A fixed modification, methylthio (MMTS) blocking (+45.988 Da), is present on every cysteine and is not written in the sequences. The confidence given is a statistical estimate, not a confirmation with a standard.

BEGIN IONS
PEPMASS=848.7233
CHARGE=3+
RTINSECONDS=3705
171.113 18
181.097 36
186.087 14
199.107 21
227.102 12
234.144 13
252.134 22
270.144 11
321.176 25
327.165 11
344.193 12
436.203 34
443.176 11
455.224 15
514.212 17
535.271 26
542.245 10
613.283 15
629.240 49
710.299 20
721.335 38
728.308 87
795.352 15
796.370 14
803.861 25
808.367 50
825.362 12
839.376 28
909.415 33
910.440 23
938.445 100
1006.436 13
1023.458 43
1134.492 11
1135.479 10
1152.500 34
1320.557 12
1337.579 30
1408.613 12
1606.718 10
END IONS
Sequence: VPESEADPLPTAGQENTSGEVDSSK [secure]
PTMs: none
Calculated monoisotopic mass: 2543.1511 Da
Precursor error: -1.2 ppm
Intensity explained: 92%
Backbone bonds with an ion: 16 of 24
Protein match: Uncharacterized protein (AXG93_163s1270, A0A176VCA7)
Species: Marchantia polymorpha
Precursor neutral mass: 2543.148 Da
Fragment matches: b9 at 938.445; b7 at 728.308; y8 at 808.367; int. PESEAD at 629.240; y10 at 1023.458; y7 at 721.335; int. PT-18 at 181.097; y11 at 1152.500; y4 at 436.203; y9 at 909.415; y13 at 1337.579; y5 at 535.271; y3 at 321.176; y16^2+ at 803.861; int. PTA-18 at 252.134; int. PT at 199.107; b7-18 at 710.299; int. PT-28 at 171.113; int. PESEA at 514.212; int. PTAGQ at 455.224; y16-17^2+ at 795.352; b6 at 613.283; int. GQ at 186.087; y10-17 at 1006.436; y2 at 234.144; b8 at 825.362; y13-17 at 1320.557; int. PE at 227.102; y14 at 1408.613; y11-18 at 1134.492; int. PESE at 443.176; int. PTAG at 327.165; int. PTA at 270.144; y11-17 at 1135.479; b5 at 542.245; y16 at 1606.718

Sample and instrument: Taxon: Marchantia polymorpha. Digested with trypsin. Mass spectrometer: Orbitrap Exploris 480. Fragmentation method: HCD.